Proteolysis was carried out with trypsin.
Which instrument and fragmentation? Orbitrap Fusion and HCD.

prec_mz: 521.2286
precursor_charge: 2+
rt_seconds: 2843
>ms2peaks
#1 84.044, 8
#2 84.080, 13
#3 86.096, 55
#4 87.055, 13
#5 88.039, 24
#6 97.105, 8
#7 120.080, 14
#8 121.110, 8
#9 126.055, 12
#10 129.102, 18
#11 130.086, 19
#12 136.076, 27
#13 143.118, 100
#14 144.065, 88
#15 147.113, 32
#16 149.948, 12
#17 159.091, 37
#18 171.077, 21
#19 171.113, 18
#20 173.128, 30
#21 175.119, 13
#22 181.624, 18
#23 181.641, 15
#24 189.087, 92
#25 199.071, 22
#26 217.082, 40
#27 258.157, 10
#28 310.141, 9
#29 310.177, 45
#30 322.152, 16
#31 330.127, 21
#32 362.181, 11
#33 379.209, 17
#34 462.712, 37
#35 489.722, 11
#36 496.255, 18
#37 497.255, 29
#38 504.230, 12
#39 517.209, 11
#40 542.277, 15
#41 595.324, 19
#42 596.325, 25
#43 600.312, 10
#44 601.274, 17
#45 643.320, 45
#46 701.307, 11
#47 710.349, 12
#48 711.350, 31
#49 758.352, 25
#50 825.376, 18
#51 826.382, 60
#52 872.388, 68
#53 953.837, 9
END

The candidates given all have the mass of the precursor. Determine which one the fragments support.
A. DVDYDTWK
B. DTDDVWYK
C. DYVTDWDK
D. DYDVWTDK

Best fit: B
b and y ions matched in the spectrum: 2 for A, 7 for B, 1 for C and 1 for D.

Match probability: 99%
What each peak is: 147.113 -> y1, 310.177 -> y2, 496.255 -> y3, 595.324 -> y4, 710.349 -> y5, 825.376 -> y6, 217.082 -> b2, 129.102 -> y1-18, 130.086 -> y1-17, 199.071 -> b2-18, 88.039 -> a1, 189.087 -> a2, 330.127 -> int DDV, 84.080 -> immonium K-17, 136.076 -> immonium Y, 159.091 -> immonium W